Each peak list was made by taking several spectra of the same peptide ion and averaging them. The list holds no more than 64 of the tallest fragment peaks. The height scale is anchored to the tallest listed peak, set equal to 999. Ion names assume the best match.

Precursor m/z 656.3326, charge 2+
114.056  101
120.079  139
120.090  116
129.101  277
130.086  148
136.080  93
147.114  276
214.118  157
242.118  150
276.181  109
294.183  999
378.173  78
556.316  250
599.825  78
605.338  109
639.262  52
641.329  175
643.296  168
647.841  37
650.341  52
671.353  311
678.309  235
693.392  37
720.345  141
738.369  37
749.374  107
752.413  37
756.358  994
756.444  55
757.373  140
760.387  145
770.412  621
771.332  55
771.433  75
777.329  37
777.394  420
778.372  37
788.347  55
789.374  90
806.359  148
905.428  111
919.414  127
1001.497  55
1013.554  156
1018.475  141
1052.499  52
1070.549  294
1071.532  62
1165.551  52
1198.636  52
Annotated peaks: y1+ +K = 147.114 | y2+ +F = 294.183 | y4+ +YV = 556.316 | y5+ +D = 671.353 | y6+ +V = 770.412 | y8+ +DK = 1013.554 | y9+ +G = 1070.549 | y11+ +GA = 1198.636 | y11++ = 599.825 | b1+ +[Acetyl]-A = 114.056 | b3+ +GA = 242.118 | b7+ = 641.329 | b8+ +D = 756.358 | b9+ +Y = 919.414 | b10+ +V = 1018.475 | b11+ +F = 1165.551 | y1-H2O+ = 129.101 | y1-NH3+ = 130.086 | y6-H2O+ = 752.413 | b8-H2O+ = 738.369 | b10-NH3+ = 1001.497 | a3+ = 214.118 | p-NH3++ = 647.841 | int. VDY = 378.173 | imm F = 120.079 | b8+ M+1 = 757.373
ID: [Acetyl]-AGAGDKVDYVFK
Est. probability: 99%
Modifications: acetylation on the N-terminus
Order not fixed by the main ion series: G2-A3, D5-K6

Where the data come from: Biological source: Zea mays. The data were collected using CID fragmentation.